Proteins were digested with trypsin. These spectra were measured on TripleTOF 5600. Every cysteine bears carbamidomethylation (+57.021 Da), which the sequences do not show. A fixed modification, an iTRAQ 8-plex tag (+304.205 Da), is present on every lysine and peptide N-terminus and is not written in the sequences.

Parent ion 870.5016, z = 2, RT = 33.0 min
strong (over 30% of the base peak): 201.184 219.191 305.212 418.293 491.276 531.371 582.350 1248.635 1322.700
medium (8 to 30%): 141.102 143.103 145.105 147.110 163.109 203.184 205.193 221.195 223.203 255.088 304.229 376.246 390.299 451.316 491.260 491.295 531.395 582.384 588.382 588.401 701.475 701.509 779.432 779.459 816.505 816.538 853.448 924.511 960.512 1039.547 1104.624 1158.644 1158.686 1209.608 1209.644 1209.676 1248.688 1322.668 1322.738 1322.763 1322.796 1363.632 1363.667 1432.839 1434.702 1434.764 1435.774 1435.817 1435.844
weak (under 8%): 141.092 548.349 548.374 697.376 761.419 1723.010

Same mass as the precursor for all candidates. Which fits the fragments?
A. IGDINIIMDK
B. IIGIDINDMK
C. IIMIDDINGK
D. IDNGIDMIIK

IIGIDINDMK, labeled B. Count the b and y ions that match: 4 for A, 13 for B, 5 for C and 3 for D.

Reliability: 99%
Fragment ions:
- y1, 451.316
- y2, 582.350
- y3, 697.376
- y5, 924.511
- y6, 1039.547
- y8, 1209.644
- y9, 1322.738
- b1, 418.293
- b2, 531.371
- b3, 588.401
- b4, 701.475
- b5, 816.505
- b8, 1158.686
- a1, 390.299
- whole tag, 305.212